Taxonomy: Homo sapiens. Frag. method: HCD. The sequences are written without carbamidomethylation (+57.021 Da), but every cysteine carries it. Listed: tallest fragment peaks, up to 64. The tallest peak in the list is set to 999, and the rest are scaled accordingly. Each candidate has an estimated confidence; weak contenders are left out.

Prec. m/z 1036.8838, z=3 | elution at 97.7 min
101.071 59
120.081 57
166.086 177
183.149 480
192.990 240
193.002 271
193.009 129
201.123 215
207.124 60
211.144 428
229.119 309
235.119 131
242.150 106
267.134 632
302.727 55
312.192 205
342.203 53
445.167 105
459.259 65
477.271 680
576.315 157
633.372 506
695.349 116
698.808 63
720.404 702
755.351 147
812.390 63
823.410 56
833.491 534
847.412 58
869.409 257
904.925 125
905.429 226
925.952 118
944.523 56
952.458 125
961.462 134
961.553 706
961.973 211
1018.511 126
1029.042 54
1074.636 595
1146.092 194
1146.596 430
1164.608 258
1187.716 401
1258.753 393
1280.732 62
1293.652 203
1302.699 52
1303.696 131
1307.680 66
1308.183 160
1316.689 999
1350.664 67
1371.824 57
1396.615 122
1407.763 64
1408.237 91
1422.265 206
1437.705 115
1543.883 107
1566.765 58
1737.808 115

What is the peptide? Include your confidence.
DIIPHPSYLQEGSQGDIALLQLSRPITF
Estimated probability: 99%

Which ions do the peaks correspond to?
y1	166.086
y2	267.134
y4	477.271
y5	633.372
y6	720.404
y7	833.491
y8	961.553
y9	1074.636
y10	1187.716
y11	1258.753
y12	1371.824
y14	1543.883
b2	229.119
b3	342.203
b5	576.315
b10	1164.608
b11	1293.652
b12	1350.664
b13	1437.705
b16	1737.808
b16^2	869.409
b17^2	925.952
b18^2	961.462
b24^2	1316.689
y4-H2O	459.259
y8-NH3	944.523
b10-H2O	1146.596
b18-H2O^2	952.458
b24-H2O^2	1307.680
b24-NH3^2	1308.183
a2	201.123
int(IP-CO)	183.149
int(PH-CO)	207.124
int(IP)	211.144
int(PH)	235.119
int(LQ)	242.150
int(PIT)	312.192
int(PHPSYL)	695.349
Q immonium	101.071
F immonium	120.081

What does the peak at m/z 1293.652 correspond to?
The peak at m/z 1293.652 comes from b11, that is, the first 11 residues (DIIPHPSYLQE), charge 1+.

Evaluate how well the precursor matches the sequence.
Error +0.1 ppm vs. calculated m/z 1036.8837.

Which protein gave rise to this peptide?
Prostasin (PRSS8, Q16651), residues 119 to 146.